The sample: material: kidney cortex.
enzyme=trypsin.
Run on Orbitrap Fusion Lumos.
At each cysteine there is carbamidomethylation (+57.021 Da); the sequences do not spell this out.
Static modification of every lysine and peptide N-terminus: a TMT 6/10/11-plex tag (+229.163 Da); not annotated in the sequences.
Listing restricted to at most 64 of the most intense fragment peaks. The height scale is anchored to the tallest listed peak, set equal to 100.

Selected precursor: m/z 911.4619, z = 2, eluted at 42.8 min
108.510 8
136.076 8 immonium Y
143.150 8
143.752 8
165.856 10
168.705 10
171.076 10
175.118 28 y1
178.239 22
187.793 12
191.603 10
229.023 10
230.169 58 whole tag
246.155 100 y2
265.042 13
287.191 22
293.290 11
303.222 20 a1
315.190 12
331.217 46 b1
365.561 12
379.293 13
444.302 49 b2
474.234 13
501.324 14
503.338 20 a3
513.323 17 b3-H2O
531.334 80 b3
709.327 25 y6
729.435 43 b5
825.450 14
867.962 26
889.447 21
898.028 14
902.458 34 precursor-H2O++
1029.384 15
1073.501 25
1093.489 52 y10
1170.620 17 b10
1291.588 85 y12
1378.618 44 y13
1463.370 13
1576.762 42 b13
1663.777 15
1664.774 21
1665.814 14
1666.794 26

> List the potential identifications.
1) TLSPTPSAEGYQDAR (very strong, 99%)